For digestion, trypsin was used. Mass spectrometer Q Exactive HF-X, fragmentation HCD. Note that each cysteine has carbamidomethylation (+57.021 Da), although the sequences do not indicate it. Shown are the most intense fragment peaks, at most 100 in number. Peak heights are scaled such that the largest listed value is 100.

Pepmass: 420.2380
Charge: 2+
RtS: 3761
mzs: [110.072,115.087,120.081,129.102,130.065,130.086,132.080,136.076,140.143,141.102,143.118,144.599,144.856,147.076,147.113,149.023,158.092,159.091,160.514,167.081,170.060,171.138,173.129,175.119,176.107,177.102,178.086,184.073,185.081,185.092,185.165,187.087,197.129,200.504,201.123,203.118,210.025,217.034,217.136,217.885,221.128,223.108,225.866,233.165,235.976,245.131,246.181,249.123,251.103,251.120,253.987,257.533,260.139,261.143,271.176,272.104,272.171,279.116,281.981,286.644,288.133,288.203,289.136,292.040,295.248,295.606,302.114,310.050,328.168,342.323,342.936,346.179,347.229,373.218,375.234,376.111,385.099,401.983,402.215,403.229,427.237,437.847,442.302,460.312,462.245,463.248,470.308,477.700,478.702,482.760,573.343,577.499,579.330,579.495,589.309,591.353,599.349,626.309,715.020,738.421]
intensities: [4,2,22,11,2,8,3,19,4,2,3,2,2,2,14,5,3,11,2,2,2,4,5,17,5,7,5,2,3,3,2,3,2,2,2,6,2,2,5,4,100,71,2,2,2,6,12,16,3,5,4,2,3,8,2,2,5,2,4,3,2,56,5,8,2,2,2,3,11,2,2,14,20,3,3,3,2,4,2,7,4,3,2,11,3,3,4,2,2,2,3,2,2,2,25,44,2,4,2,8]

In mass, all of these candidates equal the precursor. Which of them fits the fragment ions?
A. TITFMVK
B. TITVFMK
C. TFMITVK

Final answer: C, TFMITVK.

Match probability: 99%
Identified fragments: imm(F) at 120.081 | y(1)-H2O at 129.102 | y(1)-NH3 at 130.086 | y(1) at 147.113 | a(2) at 221.128 | y(2) at 246.181 | b(2) at 249.123 | MIT-H2O internal at 328.168 | MIT internal at 346.179 | y(3) at 347.229 | y(4)-H2O at 442.302 | y(4) at 460.312 | y(5)-H2O at 573.343 | y(5) at 591.353 | y(6) at 738.421